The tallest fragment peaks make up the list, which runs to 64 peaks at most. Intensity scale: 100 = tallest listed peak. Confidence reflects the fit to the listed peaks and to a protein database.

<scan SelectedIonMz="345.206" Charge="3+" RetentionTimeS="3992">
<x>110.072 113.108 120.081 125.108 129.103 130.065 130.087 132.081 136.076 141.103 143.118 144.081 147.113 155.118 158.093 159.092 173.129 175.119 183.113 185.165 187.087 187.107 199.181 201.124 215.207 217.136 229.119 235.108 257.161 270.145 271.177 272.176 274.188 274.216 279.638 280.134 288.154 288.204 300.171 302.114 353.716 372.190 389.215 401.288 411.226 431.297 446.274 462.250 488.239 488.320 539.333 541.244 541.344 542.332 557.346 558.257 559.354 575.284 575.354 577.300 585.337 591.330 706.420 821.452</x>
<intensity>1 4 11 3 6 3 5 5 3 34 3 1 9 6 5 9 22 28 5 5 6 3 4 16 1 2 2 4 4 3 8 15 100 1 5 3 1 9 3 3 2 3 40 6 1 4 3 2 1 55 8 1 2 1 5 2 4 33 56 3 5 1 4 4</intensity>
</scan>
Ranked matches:
* VLDFQK(+57.02)VK 40%
Measured neutral mass: 1032.596 Da
Fragment annotation: imm(F) 120.081 | y1+ 147.113 | y1-H2O+ 129.103 | y1-NH3+ 130.087 | a2+ 185.165 | y4+ 559.354 | y6+ 821.452 | y5+ 706.420 | y3+ 431.297 | y4-H2O+ 541.344 | y5++ 353.716 | y6++ 411.226 | y4-NH3+ 542.332

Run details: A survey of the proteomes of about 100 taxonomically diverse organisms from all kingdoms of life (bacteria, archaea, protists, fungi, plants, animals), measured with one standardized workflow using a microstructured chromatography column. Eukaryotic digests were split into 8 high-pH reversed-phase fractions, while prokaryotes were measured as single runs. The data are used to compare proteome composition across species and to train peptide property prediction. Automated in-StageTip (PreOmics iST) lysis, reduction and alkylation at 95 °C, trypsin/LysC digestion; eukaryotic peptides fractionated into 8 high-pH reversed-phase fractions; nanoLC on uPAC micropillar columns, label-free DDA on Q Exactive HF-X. Recorded for this sample: organism: Gallus gallus; fraction: high-pH fraction 7. The enzyme used for digestion was trypsin. Fragmentation used: HCD.